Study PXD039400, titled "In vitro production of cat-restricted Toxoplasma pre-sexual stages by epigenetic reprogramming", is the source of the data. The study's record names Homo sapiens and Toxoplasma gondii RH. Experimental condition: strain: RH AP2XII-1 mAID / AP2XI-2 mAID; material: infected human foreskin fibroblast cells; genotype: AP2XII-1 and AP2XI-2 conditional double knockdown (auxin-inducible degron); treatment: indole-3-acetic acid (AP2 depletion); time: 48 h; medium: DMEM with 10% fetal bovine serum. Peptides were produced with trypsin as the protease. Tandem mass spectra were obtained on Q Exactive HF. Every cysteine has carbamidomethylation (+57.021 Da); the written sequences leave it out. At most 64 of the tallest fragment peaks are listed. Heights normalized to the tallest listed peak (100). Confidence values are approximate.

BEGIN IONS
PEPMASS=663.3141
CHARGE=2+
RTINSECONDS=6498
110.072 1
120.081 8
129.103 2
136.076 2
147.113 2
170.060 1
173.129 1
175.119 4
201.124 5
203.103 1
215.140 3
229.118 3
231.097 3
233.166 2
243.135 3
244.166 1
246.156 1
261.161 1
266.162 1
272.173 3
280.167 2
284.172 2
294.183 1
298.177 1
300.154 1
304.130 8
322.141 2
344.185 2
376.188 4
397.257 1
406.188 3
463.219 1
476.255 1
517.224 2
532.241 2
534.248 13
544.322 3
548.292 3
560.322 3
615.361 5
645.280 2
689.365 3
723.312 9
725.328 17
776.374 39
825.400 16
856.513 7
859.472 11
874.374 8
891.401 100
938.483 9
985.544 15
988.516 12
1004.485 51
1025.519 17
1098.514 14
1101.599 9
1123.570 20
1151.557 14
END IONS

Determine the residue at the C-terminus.
Arginine, i.e. R.

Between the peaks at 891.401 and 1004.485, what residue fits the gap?
Observed 113.084, residue mass 113.084, matched to leucine or isoleucine (L/I).

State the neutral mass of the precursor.
1324.614 Da, obtained as 2 × (m/z − 1.00728).

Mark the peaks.
891.401 [y7]; 1004.485 [y8]; 776.374 [y6]; 1151.557 [y9]; 534.248 [y4]; 874.374 [y7-NH3]; 304.130 [b3-H2O]; 120.081 [imm. F]; 201.124 [LD-CO internal]; 175.119 [y1]; 376.188 [FLD internal]; 406.188 [y3]; 215.140 [LE-CO internal]; 229.118 [LD internal]; 243.135 [LE internal]; 645.280 [y5-H2O]; 322.141 [b3]; 233.166 [FL-CO internal]; 532.241 [b5-H2O]; 517.224 [y4-NH3]; 463.219 [SFLD internal]; 261.161 [FL internal]; 246.156 [y2]

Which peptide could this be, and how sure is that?
SSFLDLEQCAR (99%)
Apparently also in the isolation window: TEIVFTGEKEQLAQAVAR [z=3] - 231.097 [b2]; 344.185 [b3]; 544.322 [y5]; 615.361 [y6]; 985.544 [y9]